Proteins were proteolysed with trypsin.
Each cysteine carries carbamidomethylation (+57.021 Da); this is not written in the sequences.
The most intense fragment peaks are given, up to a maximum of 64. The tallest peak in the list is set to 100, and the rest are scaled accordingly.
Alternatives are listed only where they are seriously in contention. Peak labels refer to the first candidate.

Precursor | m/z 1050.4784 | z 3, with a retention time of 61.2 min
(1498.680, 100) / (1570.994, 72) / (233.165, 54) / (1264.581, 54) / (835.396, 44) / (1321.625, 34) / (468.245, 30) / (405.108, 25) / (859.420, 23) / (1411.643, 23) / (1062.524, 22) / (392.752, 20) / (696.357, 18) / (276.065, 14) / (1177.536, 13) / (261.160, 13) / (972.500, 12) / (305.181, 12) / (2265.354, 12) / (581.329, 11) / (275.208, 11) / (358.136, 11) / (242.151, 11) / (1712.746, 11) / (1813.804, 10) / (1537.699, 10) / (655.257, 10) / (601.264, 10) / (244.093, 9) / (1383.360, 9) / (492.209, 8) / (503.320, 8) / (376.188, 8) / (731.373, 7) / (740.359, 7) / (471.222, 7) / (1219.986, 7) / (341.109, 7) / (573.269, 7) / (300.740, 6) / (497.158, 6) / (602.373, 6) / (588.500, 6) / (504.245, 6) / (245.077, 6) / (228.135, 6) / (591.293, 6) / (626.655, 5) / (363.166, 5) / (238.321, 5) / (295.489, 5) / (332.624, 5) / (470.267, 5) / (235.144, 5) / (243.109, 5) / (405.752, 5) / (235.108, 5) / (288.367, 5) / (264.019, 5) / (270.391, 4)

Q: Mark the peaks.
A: 275.21 = y2, 503.32 = y4, 835.40 = y7, 1062.52 = y9, 1177.54 = y10, 1264.58 = y11, 1411.64 = y12, 1498.68 = y13, 1712.75 = y15, 1813.80 = y16, 261.16 = b2, 376.19 = b3, 504.25 = b4, 731.37 = b6, 601.26 = b5-NH3, 233.17 = a2, 228.14 = int NI, 235.11 = int SF, 243.11 = int QN, 244.09 = int DQ, 245.08 = int DE, 276.07 = int CD, 358.14 = int DQN, 363.17 = int GSFA, 405.11 = int CDE, 471.22 = int LDQN

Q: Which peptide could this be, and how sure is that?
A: FLDQNIGSFAENTDVSFSDVQGCDEVKK, fairly confident

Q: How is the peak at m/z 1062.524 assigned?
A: The ion observed at m/z 1062.524 is y9. It represents the last 9 residues (VQGCDEVKK), charge 1+.

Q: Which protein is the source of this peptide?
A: ATP-dependent zinc metalloprotease YME1 homolog (P46508), residues 149 to 176 (not unique: other genes encoding it, 1).

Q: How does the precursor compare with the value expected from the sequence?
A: m/z calculated: 1050.4838. Resulting error: -5.1 ppm.

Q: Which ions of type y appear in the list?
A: y2, y4, y7, y9, y10, y11, y12, y13, y15 and y16.